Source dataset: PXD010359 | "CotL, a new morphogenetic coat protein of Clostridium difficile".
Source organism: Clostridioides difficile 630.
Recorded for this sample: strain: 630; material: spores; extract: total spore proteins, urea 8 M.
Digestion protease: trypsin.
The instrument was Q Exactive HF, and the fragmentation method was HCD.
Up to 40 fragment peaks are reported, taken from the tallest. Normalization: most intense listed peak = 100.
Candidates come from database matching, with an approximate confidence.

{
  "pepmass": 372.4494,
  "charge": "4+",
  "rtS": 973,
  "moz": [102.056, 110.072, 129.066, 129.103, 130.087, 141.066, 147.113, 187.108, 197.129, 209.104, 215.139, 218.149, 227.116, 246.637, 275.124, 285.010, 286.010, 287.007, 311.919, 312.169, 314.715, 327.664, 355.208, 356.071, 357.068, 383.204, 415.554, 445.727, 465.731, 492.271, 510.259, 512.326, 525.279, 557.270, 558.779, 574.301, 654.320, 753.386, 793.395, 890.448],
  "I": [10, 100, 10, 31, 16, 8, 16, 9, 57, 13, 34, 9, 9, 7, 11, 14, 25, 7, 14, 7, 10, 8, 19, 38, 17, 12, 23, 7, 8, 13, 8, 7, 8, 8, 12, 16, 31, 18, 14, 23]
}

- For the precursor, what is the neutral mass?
  Computed: 1485.768 Da. Method: (m/z − 1.00728) × 4.

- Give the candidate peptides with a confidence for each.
  #1 ELPARAEEVHHAK, 0.99

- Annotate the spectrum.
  {"imm. H": 110.072, "a2": 215.139, "int PARAEE": 654.320, "y1-H2O": 129.103, "y11+++": 415.554, "y3": 355.208, "y1": 147.113, "y10++": 574.301, "y1-NH3": 130.087, "y11++++": 311.919, "y4": 492.271, "y10+++": 383.204, "a1": 102.056, "y2": 218.149, "int PARAE": 525.279, "y11++++ isotope": 312.169, "y4++": 246.637}